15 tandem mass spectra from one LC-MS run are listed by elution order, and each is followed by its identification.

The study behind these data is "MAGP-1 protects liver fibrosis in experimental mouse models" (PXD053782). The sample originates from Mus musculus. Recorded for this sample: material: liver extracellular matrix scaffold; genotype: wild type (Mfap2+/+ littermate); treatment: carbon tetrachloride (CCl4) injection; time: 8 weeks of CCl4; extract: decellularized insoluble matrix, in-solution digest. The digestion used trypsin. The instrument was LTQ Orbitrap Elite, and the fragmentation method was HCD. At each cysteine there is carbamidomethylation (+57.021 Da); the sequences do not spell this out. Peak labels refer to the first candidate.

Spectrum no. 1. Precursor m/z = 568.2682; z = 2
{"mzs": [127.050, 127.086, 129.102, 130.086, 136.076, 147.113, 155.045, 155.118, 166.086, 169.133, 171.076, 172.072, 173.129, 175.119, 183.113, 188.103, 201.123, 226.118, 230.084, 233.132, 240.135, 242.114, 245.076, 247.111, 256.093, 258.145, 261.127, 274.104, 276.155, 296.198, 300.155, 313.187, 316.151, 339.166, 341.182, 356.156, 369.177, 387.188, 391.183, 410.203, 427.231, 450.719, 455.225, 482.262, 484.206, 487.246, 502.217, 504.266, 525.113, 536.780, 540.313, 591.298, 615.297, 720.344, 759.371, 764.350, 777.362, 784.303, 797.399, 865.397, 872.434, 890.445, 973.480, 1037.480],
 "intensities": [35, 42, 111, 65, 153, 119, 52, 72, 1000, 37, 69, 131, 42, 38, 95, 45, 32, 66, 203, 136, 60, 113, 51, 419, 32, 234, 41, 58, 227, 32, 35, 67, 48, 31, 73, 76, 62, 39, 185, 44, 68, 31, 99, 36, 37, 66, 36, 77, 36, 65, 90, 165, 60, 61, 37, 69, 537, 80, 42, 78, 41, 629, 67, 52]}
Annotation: 147.113 y1; 276.155 y2; 764.350 y6; 865.397 y7; 172.072 b2; 129.102 y1-H2O; 130.086 y1-NH3; 258.145 y2-H2O; 615.297 y5-H2O; 155.045 b2-NH3
First choice: GNVTMDEIEK 90%
Calculated mass: 1134.5227 Da
Probably mixed in: VM(+15.99)IGESIDEK, charge 2, m/z 568.78; its peaks: 247.111 b2; 391.183 y3; 504.266 y4; 591.298 y5; 720.344 y6; 777.362 y7; 890.445 y8; 1037.480 y9

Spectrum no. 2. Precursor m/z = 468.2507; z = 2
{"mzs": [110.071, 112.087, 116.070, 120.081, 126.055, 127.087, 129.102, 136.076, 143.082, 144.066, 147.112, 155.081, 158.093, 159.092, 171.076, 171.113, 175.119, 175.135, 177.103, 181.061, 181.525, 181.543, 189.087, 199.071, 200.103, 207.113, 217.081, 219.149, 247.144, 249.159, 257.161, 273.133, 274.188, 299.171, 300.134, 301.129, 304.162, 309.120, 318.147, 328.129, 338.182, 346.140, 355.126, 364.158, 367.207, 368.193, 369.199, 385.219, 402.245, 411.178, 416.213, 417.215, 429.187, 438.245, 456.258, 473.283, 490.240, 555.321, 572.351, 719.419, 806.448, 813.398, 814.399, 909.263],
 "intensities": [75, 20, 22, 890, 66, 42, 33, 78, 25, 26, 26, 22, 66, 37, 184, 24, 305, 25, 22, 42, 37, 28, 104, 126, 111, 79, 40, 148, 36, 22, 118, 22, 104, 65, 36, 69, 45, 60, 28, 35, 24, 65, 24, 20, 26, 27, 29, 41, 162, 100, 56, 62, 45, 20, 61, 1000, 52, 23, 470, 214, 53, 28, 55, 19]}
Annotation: 175.119 y1; 274.188 y2; 402.245 y3; 473.283 y4; 572.351 y5; 719.419 y6; 806.448 y7; 217.081 b2; 158.093 y1-NH3; 257.161 y2-NH3; 385.219 y3-NH3; 456.258 y4-NH3; 555.321 y5-NH3; 199.071 b2-H2O; 346.140 b3-H2O; 189.087 a2; 171.113 internal VA; 200.103 internal AQ; 219.149 internal FV-CO; 247.144 internal FV; 299.171 internal VAQ; 112.087 immonium R-NH3; 120.081 immonium F
First choice: ESFVAQVR 99%
Calculated mass: 934.4872 Da

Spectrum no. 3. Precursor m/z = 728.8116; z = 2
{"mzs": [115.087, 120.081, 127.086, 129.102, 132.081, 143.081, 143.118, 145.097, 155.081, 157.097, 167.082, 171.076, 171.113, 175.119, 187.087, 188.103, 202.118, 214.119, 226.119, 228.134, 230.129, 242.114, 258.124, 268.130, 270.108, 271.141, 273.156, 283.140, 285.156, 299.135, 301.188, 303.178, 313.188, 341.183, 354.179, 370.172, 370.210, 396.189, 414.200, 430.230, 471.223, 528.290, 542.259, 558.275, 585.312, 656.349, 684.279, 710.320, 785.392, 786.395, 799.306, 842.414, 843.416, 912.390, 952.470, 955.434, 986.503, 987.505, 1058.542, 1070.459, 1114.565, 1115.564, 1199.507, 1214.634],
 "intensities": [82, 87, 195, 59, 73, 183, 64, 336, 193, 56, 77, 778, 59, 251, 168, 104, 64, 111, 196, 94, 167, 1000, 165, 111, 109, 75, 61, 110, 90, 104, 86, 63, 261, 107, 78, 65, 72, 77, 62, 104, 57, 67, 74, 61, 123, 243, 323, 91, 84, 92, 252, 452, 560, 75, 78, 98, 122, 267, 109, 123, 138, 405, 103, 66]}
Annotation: 175.119 y1; 684.279 y5; 799.306 y6; 912.390 y7; 1070.459 y9; 1199.507 y10; 258.124 b2; 230.129 a2
First choice: AWEGTLDGYCER 90%
Calculated mass: 1455.6089 Da

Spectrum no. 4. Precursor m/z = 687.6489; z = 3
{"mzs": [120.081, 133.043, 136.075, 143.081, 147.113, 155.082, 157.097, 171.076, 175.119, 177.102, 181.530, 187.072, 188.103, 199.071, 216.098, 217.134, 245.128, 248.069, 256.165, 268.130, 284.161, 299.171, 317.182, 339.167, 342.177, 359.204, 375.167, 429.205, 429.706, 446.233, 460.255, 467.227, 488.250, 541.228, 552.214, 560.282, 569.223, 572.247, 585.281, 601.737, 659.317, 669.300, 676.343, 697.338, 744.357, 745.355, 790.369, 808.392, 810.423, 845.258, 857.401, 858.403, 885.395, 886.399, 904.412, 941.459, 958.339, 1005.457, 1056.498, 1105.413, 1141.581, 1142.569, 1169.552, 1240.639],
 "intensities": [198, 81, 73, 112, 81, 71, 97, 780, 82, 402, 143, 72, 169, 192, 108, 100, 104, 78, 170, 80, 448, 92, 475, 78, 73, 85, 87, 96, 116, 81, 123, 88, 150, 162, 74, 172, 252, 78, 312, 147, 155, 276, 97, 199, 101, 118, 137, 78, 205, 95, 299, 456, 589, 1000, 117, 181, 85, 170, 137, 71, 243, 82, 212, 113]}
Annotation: 175.119 y1; 359.204 y3; 446.233 y4; 560.282 y5; 697.338 y6; 810.423 y7; 941.459 y8; 1141.581 y10; 1240.639 y11; 808.392 y14++; 157.097 b2; 245.128 y2-NH3; 342.177 y3-NH3; 429.205 y4-NH3; 676.343 y12-NH3++; 268.130 b3-H2O; 133.043 immonium C(cam)
First choice: VGECSCQVSLMLHNSPSR 99%
Calculated mass: 2059.9238 Da

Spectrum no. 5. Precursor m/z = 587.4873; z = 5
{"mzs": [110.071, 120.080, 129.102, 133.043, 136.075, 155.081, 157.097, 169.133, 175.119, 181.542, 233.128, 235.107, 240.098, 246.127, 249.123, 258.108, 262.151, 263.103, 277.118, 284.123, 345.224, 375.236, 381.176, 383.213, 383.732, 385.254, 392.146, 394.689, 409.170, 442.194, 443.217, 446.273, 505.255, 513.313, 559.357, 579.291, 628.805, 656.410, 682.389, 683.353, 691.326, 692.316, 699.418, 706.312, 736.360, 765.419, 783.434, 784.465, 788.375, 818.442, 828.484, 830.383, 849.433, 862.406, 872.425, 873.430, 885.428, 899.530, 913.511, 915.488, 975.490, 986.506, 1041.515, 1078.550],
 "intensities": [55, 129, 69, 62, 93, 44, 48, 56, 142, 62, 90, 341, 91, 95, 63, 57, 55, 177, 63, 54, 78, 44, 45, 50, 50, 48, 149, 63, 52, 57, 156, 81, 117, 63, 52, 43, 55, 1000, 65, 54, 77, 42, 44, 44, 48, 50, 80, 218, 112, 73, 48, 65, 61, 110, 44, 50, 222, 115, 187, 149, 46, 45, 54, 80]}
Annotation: 175.119 y1; 345.224 y3; 505.255 y4; 691.326 y6; 788.375 y7; 394.689 y7++; 885.428 y8; 443.217 y8++; 1041.515 y10; 682.389 b8; 783.434 b9; 262.151 b6-NH3++; 765.419 b9-H2O; 383.213 b9-H2O++; 284.123 internal GPE; 381.176 internal PPGE; 110.071 immonium H; 133.043 immonium C(cam)
First choice: ASGKPVAATMCIGPEGDLHGVPPGECAVR 90%
Calculated mass: 2932.3994 Da

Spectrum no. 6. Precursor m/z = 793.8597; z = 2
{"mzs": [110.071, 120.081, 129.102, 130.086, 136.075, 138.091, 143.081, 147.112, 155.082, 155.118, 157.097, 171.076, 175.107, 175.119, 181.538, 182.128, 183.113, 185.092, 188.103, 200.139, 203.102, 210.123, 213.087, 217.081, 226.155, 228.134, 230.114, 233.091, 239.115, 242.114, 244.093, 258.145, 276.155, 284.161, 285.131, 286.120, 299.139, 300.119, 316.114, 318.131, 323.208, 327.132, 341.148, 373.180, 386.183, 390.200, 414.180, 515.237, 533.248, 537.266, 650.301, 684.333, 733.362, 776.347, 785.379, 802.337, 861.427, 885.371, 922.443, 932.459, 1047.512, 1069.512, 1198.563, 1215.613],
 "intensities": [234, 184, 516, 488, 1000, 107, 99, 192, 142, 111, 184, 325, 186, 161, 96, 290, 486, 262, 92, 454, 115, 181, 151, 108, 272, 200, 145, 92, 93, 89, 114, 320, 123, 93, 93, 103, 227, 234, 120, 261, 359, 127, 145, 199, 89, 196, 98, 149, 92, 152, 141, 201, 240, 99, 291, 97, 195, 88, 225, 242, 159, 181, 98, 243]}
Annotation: 147.112 y1; 276.155 y2; 390.200 y3; 537.266 y4; 684.333 y5; 785.379 y6; 922.443 y7; 1069.512 y8; 1198.563 y9; 203.102 b2; 318.131 b3; 802.337 b7; 129.102 y1-H2O; 130.086 y1-NH3; 258.145 y2-H2O; 185.092 b2-H2O; 300.119 b3-H2O; 885.371 b8-H2O; 175.107 a2; 316.114 internal DAE; 386.183 internal FHT; 414.180 internal EFH; 533.248 internal FHTF; 110.071 immonium H; 120.081 immonium F
First choice: TTDAEFHTFFNEK 99%
Calculated mass: 1585.7049 Da

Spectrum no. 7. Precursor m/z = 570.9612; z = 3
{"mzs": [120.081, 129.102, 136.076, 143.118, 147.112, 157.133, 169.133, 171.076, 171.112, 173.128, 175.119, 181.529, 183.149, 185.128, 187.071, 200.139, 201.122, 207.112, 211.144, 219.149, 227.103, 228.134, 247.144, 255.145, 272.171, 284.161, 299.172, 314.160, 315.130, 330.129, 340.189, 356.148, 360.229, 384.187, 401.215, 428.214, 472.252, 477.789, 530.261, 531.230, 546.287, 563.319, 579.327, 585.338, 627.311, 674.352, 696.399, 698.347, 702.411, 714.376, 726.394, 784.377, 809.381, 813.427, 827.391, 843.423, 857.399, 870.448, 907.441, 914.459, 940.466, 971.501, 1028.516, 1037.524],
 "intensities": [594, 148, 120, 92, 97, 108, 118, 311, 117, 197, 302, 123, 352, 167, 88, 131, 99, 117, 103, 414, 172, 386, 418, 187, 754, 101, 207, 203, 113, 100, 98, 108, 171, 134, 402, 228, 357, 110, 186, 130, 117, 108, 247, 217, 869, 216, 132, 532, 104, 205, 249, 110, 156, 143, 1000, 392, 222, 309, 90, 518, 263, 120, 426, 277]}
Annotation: 175.119 y1; 272.171 y2; 401.215 y3; 530.261 y4; 627.311 y5; 314.160 y5++; 698.347 y6; 827.391 y7; 940.466 y8; 1037.524 y9; 247.144 b2; 360.229 b3; 546.287 b5; 674.352 b6; 255.145 y2-NH3; 384.187 y3-NH3; 809.381 y7-H2O; 219.149 a2; 157.133 internal LA-CO; 183.149 internal PI-CO; 185.128 internal LA; 187.071 internal AD; 211.144 internal PI; 227.103 internal PE; 315.130 internal ADQ; 340.189 internal PIE; 356.148 internal PEE; 428.214 internal LADQ; 120.081 immonium F
First choice: VFLADQPIEAPEEPR 99%
Calculated mass: 1709.8625 Da
Probably mixed in: IGTGSFGTVFR, charge 2, m/z 571.30; its peaks: 171.112 b2; 579.327 y5; 726.394 y6; 813.427 y7; 870.448 y8; 971.501 y9; 1028.516 y10

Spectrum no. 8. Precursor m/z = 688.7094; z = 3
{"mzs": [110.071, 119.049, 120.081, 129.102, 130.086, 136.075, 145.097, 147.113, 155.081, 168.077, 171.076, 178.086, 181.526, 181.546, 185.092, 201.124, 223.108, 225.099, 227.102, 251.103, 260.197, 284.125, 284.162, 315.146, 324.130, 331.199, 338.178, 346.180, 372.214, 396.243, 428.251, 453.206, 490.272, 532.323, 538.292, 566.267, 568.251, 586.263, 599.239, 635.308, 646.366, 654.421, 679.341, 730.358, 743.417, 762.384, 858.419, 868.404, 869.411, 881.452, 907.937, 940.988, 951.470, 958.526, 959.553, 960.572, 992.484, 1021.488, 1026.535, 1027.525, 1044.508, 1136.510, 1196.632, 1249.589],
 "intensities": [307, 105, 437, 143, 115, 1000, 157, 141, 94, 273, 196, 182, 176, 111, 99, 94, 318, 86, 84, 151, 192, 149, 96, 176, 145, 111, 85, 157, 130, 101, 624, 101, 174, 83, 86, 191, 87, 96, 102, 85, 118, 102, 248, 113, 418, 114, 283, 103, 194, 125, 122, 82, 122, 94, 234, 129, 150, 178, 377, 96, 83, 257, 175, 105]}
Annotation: 147.113 y1; 331.199 y3; 428.251 y4; 654.421 y6; 396.243 y7++; 566.267 b5; 679.341 b6; 992.484 b9; 129.102 y1-H2O; 130.086 y1-NH3; 324.130 internal EGH; 532.323 internal PAHLL; 110.071 immonium H
First choice: LEGHELPSELPAHLLPPSK 99%
Calculated mass: 2063.1051 Da

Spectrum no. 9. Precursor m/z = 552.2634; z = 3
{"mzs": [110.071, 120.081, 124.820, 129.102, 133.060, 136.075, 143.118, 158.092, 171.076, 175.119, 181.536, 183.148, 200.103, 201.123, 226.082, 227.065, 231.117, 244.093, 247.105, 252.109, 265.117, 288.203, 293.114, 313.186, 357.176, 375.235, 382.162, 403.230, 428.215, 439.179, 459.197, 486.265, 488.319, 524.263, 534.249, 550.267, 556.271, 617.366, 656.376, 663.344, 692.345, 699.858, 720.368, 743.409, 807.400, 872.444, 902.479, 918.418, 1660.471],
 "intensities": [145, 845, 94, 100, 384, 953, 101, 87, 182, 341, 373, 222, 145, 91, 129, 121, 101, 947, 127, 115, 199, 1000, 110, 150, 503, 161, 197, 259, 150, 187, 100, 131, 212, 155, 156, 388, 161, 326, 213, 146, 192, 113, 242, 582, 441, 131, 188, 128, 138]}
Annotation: 175.119 y1; 288.203 y2; 403.230 y3; 550.267 y4; 663.344 y5; 720.368 y6; 807.400 y7; 244.093 b2; 357.176 b3; 428.215 b4; 556.271 b5; 158.092 y1-NH3; 486.265 y4-CH4SO; 656.376 y6-CH4SO; 743.409 y7-CH4SO; 872.444 y8-CH4SO; 918.418 y8-H2O; 226.082 b2-H2O; 227.065 b2-NH3; 200.103 internal AQ; 265.117 internal YE-CO; 293.114 internal YE; 313.186 internal QLA; 136.075 immonium Y
First choice: DQLAQYESGLM(+15.99)DLR 99%
Calculated mass: 1653.7668 Da

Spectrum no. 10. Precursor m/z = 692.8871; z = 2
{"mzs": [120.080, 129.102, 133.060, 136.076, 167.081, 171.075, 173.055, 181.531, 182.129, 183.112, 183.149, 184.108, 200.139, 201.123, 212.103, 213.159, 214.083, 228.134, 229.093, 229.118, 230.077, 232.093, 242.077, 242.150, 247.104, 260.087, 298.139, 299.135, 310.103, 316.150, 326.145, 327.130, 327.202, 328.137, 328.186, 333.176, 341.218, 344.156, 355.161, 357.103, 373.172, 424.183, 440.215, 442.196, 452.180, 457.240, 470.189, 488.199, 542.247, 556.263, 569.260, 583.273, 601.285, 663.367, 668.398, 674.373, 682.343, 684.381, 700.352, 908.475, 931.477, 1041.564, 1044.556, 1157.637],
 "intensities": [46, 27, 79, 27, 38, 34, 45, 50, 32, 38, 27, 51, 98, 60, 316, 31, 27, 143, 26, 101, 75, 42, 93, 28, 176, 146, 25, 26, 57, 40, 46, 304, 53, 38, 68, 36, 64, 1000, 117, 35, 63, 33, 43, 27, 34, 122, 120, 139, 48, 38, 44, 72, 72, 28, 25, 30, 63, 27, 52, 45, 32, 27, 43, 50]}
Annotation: 333.176 y3; 674.373 y6; 931.477 y8; 1044.556 y9; 1157.637 y10; 228.134 b2; 341.218 b3; 129.102 y1-H2O; 316.150 y3-NH3; 200.139 a2
First choice: QVILQELLDGEK 90%
Calculated mass: 1383.7609 Da

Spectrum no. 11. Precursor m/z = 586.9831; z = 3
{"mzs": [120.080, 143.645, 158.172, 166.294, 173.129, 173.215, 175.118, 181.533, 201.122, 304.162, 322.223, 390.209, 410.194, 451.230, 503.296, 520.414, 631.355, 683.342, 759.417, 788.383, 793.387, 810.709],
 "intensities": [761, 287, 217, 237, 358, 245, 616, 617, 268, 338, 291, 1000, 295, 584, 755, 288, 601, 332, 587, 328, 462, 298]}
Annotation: 175.118 y1; 390.209 y4; 503.296 y5; 631.355 y6; 759.417 y7; 788.383 b8
First choice: ASTQSLAEVLQQLGASR 90%
Calculated mass: 1757.9272 Da

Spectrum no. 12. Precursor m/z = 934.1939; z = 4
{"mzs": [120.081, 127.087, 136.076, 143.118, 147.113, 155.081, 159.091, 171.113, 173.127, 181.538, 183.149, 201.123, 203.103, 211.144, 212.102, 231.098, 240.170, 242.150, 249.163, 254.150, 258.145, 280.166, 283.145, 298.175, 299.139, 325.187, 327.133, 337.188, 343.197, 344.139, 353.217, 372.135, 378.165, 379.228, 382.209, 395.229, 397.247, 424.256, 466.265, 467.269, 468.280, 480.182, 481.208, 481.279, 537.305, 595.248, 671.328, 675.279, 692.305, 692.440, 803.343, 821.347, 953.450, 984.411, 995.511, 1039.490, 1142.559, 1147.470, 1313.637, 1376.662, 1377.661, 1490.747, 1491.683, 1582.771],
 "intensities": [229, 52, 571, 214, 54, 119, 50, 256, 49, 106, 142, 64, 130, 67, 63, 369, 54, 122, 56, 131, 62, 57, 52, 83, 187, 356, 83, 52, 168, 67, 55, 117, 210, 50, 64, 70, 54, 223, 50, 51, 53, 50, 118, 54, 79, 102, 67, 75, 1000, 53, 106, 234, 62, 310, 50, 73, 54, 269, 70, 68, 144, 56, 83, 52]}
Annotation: 147.113 y1; 481.208 y4; 595.248 y5; 692.305 y6; 821.347 y7; 984.411 y8; 1147.470 y9; 171.113 b2; 242.150 b3; 343.197 b4; 675.279 y6-NH3; 803.343 y7-H2O; 325.187 b4-H2O; 424.256 b5-H2O; 481.279 b6-H2O; 143.118 a2; 127.087 internal GP-CO; 155.081 internal GP; 173.127 internal TV-CO; 183.149 internal PI-CO; 201.123 internal TV; 211.144 internal PI; 212.102 internal PN; 254.150 internal VGP; 258.145 internal TVG; 280.166 internal PIS-H2O; 298.175 internal PIS; 299.139 internal YY-CO; 327.133 internal YY; 372.135 internal PNC; 397.247 internal PISV; 468.280 internal PISVA; 120.081 immonium F; 136.076 immonium Y
First choice: AVATVGPISVAMDASHPSLQFYSSGIYYEPNCSSK 90%
Calculated mass: 3732.7440 Da

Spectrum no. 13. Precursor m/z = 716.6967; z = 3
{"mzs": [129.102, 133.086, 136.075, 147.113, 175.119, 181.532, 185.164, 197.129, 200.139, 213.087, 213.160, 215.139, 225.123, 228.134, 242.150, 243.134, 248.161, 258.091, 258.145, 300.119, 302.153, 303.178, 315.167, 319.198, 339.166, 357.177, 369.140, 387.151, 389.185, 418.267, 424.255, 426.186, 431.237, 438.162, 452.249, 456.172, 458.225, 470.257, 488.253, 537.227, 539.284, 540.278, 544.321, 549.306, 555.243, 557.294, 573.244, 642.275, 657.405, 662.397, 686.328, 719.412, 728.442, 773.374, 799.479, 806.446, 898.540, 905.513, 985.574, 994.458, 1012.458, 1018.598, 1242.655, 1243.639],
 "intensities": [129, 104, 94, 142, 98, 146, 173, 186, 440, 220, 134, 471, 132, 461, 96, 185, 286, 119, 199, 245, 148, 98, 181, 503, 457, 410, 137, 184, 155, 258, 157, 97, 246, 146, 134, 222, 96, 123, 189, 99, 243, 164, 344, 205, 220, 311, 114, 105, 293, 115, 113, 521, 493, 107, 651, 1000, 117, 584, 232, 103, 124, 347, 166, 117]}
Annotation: 175.119 y1; 303.178 y2; 431.237 y3; 544.321 y4; 657.405 y5; 728.442 y6; 799.479 y7; 898.540 y8; 985.574 y9; 1242.655 y11; 228.134 b2; 357.177 b3; 458.225 b4; 339.166 b3-H2O; 200.139 a2; 242.150 internal VAA; 258.145 internal SVA; 136.075 immonium Y
First choice: NLETYGLDPCSVAAILQQR 99%
Calculated mass: 2147.0681 Da
Probably mixed in: EINLSPDSSSVIVSGLMVATK, charge 3, m/z 716.38; its peaks: 147.113 y1; 243.134 b2; 248.161 y2; 319.198 y3; 418.267 y4; 549.306 y5; 557.294 b5; 719.412 y7; 806.446 y8; 905.513 y9; 1018.598 y10

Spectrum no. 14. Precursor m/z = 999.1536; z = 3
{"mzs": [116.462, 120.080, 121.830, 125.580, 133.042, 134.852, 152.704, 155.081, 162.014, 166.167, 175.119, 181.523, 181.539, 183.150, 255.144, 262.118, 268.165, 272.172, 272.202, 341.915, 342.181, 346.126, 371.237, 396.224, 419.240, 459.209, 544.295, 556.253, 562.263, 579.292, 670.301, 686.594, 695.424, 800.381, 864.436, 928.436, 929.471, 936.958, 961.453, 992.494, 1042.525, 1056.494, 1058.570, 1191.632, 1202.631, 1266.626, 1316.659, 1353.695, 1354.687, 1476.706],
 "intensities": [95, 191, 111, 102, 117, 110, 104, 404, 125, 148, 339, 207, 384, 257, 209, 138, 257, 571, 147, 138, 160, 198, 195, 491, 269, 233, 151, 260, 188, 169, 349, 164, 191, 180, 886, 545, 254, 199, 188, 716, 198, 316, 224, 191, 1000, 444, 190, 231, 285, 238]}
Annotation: 175.119 y1; 272.172 y2; 419.240 y3; 800.381 y6; 928.436 y8; 1056.494 y9; 1266.626 y11; 459.209 b4; 961.453 b8; 255.144 y2-NH3; 864.436 y8-CH4SO; 992.494 y9-CH4SO; 1202.631 y11-CH4SO; 1476.706 y13-CH4SO; 1042.525 b9-H2O; 268.165 internal PGI; 346.126 internal TED; 396.224 internal PGIQ; 556.253 internal PGIQC; 670.301 internal PGIQCN; 120.080 immonium F; 133.042 immonium C(cam)
First choice: LTEDLFNQVPGIQCNPLQGAM(+15.99)YAFPR 90%
Calculated mass: 2994.4368 Da

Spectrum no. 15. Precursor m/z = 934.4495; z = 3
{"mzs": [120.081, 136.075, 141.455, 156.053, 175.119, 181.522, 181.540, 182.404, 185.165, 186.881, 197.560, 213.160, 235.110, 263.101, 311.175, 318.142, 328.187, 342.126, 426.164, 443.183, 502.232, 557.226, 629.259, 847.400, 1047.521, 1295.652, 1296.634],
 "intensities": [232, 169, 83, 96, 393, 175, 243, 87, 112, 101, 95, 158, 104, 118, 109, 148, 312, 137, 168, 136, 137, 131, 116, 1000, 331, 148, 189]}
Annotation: 175.119 y1; 847.400 y7; 1047.521 y9; 213.160 b2; 328.187 b3; 185.165 a2; 235.110 internal FS; 263.101 internal DF; 426.164 internal DFY; 557.226 internal PEDTN; 120.081 immonium F; 136.075 immonium Y
First choice: IVDFYPEDTNALQTFSIPTMEVDR 90%
Calculated mass: 2800.3266 Da